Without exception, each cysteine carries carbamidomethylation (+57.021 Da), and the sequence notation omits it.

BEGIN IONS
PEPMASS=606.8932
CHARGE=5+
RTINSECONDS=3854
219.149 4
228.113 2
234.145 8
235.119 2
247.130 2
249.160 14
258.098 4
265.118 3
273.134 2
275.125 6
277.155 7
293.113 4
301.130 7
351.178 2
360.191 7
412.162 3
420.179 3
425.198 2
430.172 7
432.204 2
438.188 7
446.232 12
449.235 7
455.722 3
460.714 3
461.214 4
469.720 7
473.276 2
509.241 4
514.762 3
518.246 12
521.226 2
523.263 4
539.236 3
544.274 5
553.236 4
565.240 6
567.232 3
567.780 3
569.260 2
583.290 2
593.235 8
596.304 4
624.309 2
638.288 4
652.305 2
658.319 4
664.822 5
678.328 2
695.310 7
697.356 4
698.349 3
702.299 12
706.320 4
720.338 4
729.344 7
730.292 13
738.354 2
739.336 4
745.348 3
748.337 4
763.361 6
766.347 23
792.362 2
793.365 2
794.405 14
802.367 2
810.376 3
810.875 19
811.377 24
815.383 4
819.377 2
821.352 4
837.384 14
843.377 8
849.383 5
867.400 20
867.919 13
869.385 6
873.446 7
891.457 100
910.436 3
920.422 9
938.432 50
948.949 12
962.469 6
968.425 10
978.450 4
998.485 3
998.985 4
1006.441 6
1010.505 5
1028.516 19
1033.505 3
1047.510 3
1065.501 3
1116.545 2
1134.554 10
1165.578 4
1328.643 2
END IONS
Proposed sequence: TANVHTDAGAPVYLYEYHHPPTFSQSK
Confidence: secure, 99%
Close rivals: n/a
PTMs: none
Elemental formula: C138H196N36O42
Error: -0.4 ppm
Share of listed intensity explained: 71%
Cleavages seen: 19 of 26
Source protein: Carboxylesterase 2b (ces2b, A0A8P4GEB0)
Location: 949-975
Measured neutral mass: 3029.430 Da
Peak annotations: 234.145: y2, 235.119: internal HP, 247.130: internal HH-CO, 249.160: internal YL-CO, 265.118: internal YE-CO, 273.134: internal YH-CO, 275.125: internal HH, 277.155: internal YL, 293.113: internal YE, 301.130: internal YH, 351.178: internal NVH, 360.191: internal PVY, 412.162: internal EYH-H2O, 425.198: b9-H2O^2+, 430.172: internal EYH, 432.204: y4-NH3, 438.188: internal YHH, 446.232: y8^2+, 449.235: y4, 460.714: b10-H2O^2+, 461.214: b10-H2O^2+ M+1, 469.720: b10^2+, 473.276: internal PVYL, 509.241: b11-H2O^2+, 514.762: y9^2+, 518.246: b11^2+, 523.263: b5, 567.232: internal EYHH, 567.780: b12^2+, 569.260: internal YLYE, 583.290: y10^2+, 593.235: internal YEYH, 596.304: y5, 624.309: b6, 658.319: internal PPTFSQ, 664.822: y11^2+, 697.356: y6, 698.349: y17^3+, 720.338: y12-H2O^2+, 729.344: y12^2+, 739.336: b7, 792.362: b8-H2O, 794.405: y7, 802.367: y13-NH3^2+, 810.376: b8, 810.875: y13^2+, 811.377: y13^2+ M+1, 849.383: b9-H2O, 867.400: b9, 873.446: y8-H2O, 891.457: y8, 910.436: a10, 920.422: b10-H2O, 938.432: b10, 948.949: y15^2+, 998.485: y16^2+, 998.985: y16^2+ M+1, 1010.505: y9-H2O, 1028.516: y9, 1116.545: b12-H2O, 1134.554: b12, 1165.578: y10, 1328.643: y11

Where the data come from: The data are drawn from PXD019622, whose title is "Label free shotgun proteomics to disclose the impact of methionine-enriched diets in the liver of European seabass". Organism: Dicentrarchus labrax. Recorded for this sample: material: liver; time: 85 days of feeding. Digestion of the proteins employed trypsin. Instrument | Q Exactive.